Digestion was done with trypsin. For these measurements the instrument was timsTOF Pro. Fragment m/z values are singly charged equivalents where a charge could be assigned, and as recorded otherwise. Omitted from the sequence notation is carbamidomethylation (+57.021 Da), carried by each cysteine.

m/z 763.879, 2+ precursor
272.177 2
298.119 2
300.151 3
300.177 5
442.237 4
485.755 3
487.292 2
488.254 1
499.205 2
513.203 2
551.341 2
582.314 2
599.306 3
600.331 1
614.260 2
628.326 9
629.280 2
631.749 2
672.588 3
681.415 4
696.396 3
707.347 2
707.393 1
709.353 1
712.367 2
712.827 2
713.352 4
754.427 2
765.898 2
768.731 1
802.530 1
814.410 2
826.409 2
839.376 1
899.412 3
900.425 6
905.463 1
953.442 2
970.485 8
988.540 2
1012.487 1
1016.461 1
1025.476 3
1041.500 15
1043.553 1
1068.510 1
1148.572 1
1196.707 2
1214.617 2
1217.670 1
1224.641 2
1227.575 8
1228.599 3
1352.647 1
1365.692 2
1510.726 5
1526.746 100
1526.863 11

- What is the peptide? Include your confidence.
  LWWAAWNTWHR
Confidence: 99%

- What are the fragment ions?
  1526.746 → p+
1041.500 → y8+
628.326 → b5+
1227.575 → y9+
713.352 → y5+
899.412 → y6+
599.306 → y4+
814.410 → b6+
707.347 → y10++
272.177 → a2+
953.442 → y7-NH3+
600.331 → a5+
1012.487 → b8-NH3+
1352.647 → b10+

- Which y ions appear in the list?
  y4, y5, y6, y8, y9 and y10.

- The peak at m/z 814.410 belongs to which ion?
  Ion b6+ is the peak at m/z 814.410: the first 6 residues (LWWAAW), charge 1+.

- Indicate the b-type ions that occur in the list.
  b5, b6 and b10.

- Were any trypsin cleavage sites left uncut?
  None present.